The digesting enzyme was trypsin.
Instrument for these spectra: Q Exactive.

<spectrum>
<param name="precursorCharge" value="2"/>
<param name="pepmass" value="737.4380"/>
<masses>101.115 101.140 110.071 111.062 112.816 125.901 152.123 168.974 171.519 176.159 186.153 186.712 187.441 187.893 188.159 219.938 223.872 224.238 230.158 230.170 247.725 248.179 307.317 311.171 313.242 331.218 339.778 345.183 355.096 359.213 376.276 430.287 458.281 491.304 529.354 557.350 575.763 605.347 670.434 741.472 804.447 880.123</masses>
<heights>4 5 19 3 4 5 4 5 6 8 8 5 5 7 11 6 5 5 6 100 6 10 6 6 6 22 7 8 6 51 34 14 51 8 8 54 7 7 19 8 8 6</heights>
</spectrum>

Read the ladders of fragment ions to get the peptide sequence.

The precursor sits at m/z 737.4380 with charge 2+, so the neutral mass is 1472.861 Da.

y ions: C-terminus first, starting mass water plus a proton (19.018):
y1 376.276: +357.258 = K(+229.16)
y2 491.304: +115.028 = D
y3 605.347: +114.043 = N
y5 804.447: +199.100 = perhaps A + Q (order unknown)
Step from the final y ion to the whole peptide (MH+): 669.42 = a gap, not read here

b ions in order from the N-terminus, measured from a proton (1.007):
b1 359.213: +358.206 = E with the terminal +229.16
b2 458.281: +99.068 = V
b3 557.350: +99.069 = V
b4 670.434: +113.084 = L/I
b5 741.472: +71.038 = A

From b 741.472, y 605.347 and the neutral mass: 128.06 = Q

Spectrum assigned to [TMT6plex]-EVVIAQNDK[TMT6plex] (calc. 1472.860 Da). Telling L from I takes more than these masses.

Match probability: 99%
Labelled peaks: 230.170 -> whole tag; 557.350 -> b3; 359.213 -> b1; 458.281 -> b2; 376.276 -> y1; 331.218 -> a1; 670.434 -> b4; 430.287 -> a2; 529.354 -> a3; 491.304 -> y2; 741.472 -> b5; 804.447 -> y5; 605.347 -> y3